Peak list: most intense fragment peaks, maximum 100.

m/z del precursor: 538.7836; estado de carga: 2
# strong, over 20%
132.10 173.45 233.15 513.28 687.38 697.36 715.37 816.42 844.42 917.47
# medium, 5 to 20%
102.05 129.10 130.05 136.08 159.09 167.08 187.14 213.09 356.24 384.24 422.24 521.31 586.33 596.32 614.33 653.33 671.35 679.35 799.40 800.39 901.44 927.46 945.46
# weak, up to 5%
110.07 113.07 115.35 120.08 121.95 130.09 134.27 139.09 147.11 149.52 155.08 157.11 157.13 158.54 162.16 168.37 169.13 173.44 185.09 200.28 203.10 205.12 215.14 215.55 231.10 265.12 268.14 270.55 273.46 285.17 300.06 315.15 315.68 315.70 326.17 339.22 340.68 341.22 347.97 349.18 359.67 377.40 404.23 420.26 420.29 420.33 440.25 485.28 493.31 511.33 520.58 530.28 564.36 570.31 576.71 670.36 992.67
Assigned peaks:
- imm. E, 102.05
- y1, 132.10
- int. TT-18, 185.09
- int. TT, 203.10
- int. ET-18, 213.09
- y2-18, 215.14
- int. ET, 231.10
- y2, 233.15
- b2-17, 268.14
- b2, 285.17
- b6-18(2+), 349.18
- a3, 356.24
- b3, 384.24
- a4, 485.28
- b4, 513.28
- a5, 586.33
- b5-18, 596.32
- b5, 614.33
- a6, 687.38
- b6-18, 697.36
- b6, 715.37
- a7, 816.42
- b7, 844.42
- a8, 917.47
- b8-18, 927.46
- b8, 945.46
Suggested sequence: RQVETTETL
Chance of being right: 0.99
Mods: none
Formula: C44H77N13O18
Theoretical neutral mass: 1075.5510 Da
Mass error: +1.6 ppm
Intensity explained: 66%
Bonds covered: 7 of 8
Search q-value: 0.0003
Protein: Centrosomal protein of 295 kDa (CEP295, Q9C0D2)
Order taken from the database: R1-Q2

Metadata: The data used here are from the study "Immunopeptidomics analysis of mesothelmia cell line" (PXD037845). The analysed material came from Homo sapiens. Prep note: protease digestion skipped. Data acquired on Orbitrap Fusion.